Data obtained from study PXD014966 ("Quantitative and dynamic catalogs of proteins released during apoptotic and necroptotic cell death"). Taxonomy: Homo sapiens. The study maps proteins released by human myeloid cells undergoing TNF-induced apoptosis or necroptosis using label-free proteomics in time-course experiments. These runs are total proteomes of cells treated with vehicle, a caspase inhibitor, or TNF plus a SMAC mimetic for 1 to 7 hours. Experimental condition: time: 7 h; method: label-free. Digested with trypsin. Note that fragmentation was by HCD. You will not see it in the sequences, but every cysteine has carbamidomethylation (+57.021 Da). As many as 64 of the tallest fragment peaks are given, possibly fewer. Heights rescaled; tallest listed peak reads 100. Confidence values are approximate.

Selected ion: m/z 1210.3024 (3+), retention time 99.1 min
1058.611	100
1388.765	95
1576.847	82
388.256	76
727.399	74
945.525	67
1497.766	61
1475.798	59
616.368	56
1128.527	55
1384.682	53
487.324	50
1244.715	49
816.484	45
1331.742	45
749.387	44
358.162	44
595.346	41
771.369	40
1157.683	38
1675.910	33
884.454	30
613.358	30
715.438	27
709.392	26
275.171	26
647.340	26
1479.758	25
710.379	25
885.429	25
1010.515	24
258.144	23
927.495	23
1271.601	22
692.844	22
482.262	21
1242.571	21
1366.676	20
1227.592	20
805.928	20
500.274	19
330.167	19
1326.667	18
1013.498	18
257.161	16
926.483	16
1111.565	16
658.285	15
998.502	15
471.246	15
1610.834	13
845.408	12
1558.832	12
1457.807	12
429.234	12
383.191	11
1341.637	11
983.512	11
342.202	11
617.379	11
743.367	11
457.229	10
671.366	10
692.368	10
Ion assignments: 275.171 -> y2 +QK | 388.256 -> y3 +L | 487.324 -> y4 +V | 616.368 -> y5 +E | 715.438 -> y6 +V | 816.484 -> y7 +T | 945.525 -> y8 +E | 1058.611 -> y9 +L | 1157.683 -> y10 +V | 1244.715 -> y11 +S | 1331.742 -> y12 +S | 1388.765 -> y13 +G | 1475.798 -> y14 +S | 1576.847 -> y15 +T | 1675.910 -> y16 +V | 342.202 -> b3 +LVE | 500.274 -> b5 +GT | 613.358 -> b6 +I | 727.399 -> b7 +N | 1010.515 -> b10 +PGE | 1111.565 -> b11 +T | 1271.601 -> b12 +C | 1384.682 -> b13 +L | 1497.766 -> b14 +I | 1610.834 -> b15 +I | 257.161 -> y2-H2O | 258.144 -> y2-NH3 | 1558.832 -> y15-H2O | 482.262 -> b5-H2O | 595.346 -> b6-H2O | 709.392 -> b7-H2O | 710.379 -> b7-NH3 | 1366.676 -> b13-H2O | 1479.758 -> b14-H2O | 330.167 -> int ETV | 358.162 -> int IED | 429.234 -> int SVLE | 457.229 -> int IEDV | 471.246 -> int IIED | 658.285 -> int PGETCL
Proposed sequence: LVEGTINPGETCLIIEDVVTSGSSVLETVEVLQK [almost certain]
Modified residues: only the fixed ones
Theoretical neutral mass: 3627.8805 Da
Explained intensity: 75%
Source protein: Uridine 5'-monophosphate synthase (UMPS, P11172)
Location: 108-141
Precursor neutral mass: 3627.885 Da
Order not shown by the fragments: L1-E3, G4-T5, P8-E10, E16-V18, Q33-K34